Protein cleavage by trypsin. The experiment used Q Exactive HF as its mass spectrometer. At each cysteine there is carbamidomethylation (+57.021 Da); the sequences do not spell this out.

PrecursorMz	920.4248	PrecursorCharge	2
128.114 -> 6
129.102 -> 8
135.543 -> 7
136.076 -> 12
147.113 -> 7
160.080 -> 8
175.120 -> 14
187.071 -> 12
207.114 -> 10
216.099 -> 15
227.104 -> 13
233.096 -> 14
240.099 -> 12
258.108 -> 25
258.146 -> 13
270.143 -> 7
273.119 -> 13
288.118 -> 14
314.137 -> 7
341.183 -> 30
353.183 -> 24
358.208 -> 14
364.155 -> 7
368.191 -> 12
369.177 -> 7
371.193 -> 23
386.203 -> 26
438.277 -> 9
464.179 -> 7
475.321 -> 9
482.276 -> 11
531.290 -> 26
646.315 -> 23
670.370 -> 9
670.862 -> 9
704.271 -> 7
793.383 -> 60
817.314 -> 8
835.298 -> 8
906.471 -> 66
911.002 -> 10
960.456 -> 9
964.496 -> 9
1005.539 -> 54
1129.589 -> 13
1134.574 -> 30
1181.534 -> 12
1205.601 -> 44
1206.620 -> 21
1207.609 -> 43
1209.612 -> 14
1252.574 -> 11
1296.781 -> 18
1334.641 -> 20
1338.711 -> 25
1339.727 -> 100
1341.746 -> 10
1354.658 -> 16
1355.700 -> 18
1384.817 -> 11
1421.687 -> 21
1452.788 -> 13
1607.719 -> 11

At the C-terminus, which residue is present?
It is arginine (R).

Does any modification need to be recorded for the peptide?
No reportable modification.

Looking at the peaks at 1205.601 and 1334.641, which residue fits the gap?
The residue mass of glutamate (E) is 129.043, which matches the gap of 129.040.

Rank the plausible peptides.
MTGESEAEVIFDEQVR 99%

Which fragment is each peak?
* 175.120 = y1
* 531.290 = y4
* 646.315 = y5
* 793.383 = y6
* 906.471 = y7
* 1005.539 = y8
* 1134.574 = y9
* 1205.601 = y10
* 1334.641 = y11
* 1421.687 = y12
* 233.096 = b2
* 835.298 = b8
* 817.314 = b8-H2O
* 288.118 = int(TGE)

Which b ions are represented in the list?
b2 and b8.

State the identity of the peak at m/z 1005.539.
m/z: 1005.539 | Ion: y8 | Description: the last 8 residues (VIFDEQVR), charge 1+